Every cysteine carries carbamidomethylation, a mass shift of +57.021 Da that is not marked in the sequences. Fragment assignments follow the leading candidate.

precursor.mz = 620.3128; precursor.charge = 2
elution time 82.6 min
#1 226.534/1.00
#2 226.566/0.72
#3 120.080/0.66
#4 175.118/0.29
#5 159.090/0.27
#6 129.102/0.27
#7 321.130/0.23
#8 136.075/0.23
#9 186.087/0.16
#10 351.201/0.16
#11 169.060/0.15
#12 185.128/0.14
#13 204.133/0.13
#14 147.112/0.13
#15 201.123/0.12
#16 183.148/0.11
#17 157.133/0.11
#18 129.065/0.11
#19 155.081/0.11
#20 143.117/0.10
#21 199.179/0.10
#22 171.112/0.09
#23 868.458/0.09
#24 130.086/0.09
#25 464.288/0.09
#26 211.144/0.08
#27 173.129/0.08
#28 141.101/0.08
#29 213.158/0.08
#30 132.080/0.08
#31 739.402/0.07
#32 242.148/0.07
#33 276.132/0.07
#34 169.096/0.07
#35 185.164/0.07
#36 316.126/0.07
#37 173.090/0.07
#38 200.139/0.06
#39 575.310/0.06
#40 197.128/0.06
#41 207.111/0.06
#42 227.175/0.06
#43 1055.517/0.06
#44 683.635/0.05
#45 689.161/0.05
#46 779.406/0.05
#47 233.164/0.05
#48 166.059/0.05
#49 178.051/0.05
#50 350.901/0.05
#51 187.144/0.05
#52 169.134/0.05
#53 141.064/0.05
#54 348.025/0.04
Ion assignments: y1 +K 147.112; y2 +G 204.133; y3 +F 351.201; y4 +I 464.288; y6 +FQ 739.402; y7 +E 868.458; b2 +GQ 186.087; y1-H2O 129.102; y1-NH3 130.086; y5-NH3 575.310; b2-NH3 169.060; F immonium 120.080; W immonium 159.090
Candidate peptides:
  GQWEFQIFGK - 99%
Modifications: none; Molecular formula: C60H82N14O15; Error: +2.1 ppm; Share of listed intensity explained: 31%; Bonds covered: 7 of 9; Measured neutral mass: 1238.611 Da

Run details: Recorded for this sample: material: tomb wall material. The sample was digested using trypsin. The measurements were made on Orbitrap Exploris 480.